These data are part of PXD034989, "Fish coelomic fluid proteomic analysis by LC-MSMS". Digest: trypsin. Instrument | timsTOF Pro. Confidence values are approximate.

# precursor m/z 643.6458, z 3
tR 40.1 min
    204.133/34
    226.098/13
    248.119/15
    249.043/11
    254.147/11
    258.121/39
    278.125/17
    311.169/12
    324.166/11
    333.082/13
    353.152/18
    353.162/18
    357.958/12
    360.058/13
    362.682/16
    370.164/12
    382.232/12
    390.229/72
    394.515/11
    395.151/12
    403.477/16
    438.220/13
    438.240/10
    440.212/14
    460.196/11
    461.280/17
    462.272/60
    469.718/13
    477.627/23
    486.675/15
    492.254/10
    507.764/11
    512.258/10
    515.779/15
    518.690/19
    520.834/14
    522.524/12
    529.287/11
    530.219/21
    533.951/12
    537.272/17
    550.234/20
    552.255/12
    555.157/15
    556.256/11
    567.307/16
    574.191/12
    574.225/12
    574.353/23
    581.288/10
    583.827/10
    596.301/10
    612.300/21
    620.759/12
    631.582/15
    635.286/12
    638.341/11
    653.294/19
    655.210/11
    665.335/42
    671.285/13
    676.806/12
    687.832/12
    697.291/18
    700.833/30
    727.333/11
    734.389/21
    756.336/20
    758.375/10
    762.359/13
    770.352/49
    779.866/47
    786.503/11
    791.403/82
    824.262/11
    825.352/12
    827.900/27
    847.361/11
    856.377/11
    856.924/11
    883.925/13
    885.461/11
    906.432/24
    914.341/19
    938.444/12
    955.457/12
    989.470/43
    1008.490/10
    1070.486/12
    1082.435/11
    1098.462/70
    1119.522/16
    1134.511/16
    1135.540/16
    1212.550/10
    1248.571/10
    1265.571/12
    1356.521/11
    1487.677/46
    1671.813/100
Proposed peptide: AWLASHQQTDGC(cam)IASVGK
Confidence: 0.99
Modified residues: carbamidomethylation on C12
Molecular formula: C82H129N25O27S
Explained intensity: 36%
Measured neutral mass: 1927.916 Da
Order taken from the database: A1-W2, H6-Q7, Q8-T9, S15-V16, G17-K18
Peaks accounted for:
  204.133 y2
  258.121 b2
  390.229 y4
  461.280 y5
  512.258 b9^2+
  529.287 b5
  574.353 y6
  700.833 y13^2+
  734.389 y7
  770.352 b14^2+
  779.866 y15^2+
  791.403 y8
  827.900 y16-NH3^2+
  906.432 y9
  989.470 y10-H2O
  1135.540 y11
  1487.677 y14
  1671.813 y16